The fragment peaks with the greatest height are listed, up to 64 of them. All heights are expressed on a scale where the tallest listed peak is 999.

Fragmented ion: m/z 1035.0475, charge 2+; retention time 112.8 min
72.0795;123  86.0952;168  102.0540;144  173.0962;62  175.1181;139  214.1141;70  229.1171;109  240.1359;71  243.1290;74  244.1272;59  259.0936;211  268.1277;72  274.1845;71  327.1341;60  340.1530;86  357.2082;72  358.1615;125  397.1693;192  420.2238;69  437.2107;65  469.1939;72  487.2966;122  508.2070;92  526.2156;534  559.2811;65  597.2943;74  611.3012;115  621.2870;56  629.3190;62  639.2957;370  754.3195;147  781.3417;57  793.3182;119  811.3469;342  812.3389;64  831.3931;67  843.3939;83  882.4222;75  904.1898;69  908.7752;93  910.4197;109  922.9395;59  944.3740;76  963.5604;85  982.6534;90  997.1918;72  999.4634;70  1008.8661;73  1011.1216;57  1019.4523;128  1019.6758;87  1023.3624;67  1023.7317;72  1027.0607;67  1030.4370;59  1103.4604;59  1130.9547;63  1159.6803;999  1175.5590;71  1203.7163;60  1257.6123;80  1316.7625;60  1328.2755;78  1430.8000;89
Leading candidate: (pyro)-QGVEEIDGVPVYSLINVVR (high, 99%)
Mods: cyclisation to pyroglutamate on the N-terminus
Molecular formula: C93H149N23O30
Error: -1.8 ppm
Cleavages seen: 11 of 18
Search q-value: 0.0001
Taxon: Haloferax mediterranei
Explained peaks: 1159.6803 (y(10)), 526.2156 (b(5)), 639.2957 (b(6)), 811.3469 (b(8)), 259.0936 (internal EE), 397.1693 (b(4)), 86.0952 (immonium L/I), 754.3195 (b(7)), 102.0540 (immonium E), 175.1181 (y(1)), 358.1615 (internal VEE), 72.0795 (immonium V), 487.2966 (y(4)), 611.3012 (a(6)), 910.4197 (b(9)), 229.1171 (internal VE), 508.2070 (b(5)-18), 1430.8000 (y(13)), 963.5604 (y(8)), 882.4222 (a(9)), 268.1277 (b(3)), 274.1845 (y(2)), 240.1359 (a(3)), 621.2870 (b(6)-18)

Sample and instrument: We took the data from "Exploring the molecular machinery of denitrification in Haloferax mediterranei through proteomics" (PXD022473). The sample analysed here came from Haloferax mediterranei ATCC 33500. Recorded for this sample: strain: R-4 (ATCC 33500); material: membrane fraction (detergent micelles); genotype: wild type; treatment: anaerobic with 50 mM nitrate (denitrifying); time: 6 days anaerobic incubation; medium: 20% salt water with 0.5% yeast extract; extract: Triton X-100 solubilised membrane proteins; method: reversed-phase peptide LC, positive ESI QTOF, Auto MS/MS. Protease for the digest: trypsin. Acquired with CID fragmentation.